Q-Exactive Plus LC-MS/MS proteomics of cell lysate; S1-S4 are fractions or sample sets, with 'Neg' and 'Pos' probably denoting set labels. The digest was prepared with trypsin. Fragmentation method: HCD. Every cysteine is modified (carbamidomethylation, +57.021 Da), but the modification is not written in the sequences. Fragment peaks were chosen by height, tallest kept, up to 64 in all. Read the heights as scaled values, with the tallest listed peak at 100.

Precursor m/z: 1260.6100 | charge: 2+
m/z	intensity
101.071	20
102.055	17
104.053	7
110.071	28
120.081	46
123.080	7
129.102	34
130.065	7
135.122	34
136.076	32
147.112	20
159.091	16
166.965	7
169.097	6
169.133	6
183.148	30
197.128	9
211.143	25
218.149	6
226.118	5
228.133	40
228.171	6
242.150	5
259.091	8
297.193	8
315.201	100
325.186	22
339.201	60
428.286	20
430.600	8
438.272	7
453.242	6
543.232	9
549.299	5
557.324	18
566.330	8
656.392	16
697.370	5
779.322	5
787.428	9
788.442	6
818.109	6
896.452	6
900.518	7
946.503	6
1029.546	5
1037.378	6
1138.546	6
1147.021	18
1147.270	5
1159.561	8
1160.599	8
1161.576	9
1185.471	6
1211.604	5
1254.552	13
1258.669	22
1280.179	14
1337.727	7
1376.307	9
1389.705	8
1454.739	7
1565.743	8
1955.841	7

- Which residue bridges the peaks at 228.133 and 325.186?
  That is a gap of 97.053, so it matches proline (P) (residue mass 97.053).

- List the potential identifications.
    INPLQMEEEEFMEIMVEIPAK 99%

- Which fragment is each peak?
  * 101.071 = immonium Q
* 102.055 = immonium E
* 104.053 = immonium M
* 120.081 = immonium F
* 129.102 = y1-H2O
* 147.112 = y1
* 218.149 = y2
* 228.133 = b2
* 297.193 = a3
* 315.201 = y3
* 325.186 = b3
* 339.201 = int(PLQ)
* 428.286 = y4
* 438.272 = b4
* 453.242 = int(NPLQ)
* 549.299 = b5-NH3
* 557.324 = y5
* 566.330 = b5
* 656.392 = y6
* 697.370 = b6
* 787.428 = y7
* 900.518 = y8
* 1029.546 = y9
* 1138.546 = y19-NH3++
* 1160.599 = y10
* 1565.743 = y13

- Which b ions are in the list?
  b2, b3, b4, b5 and b6.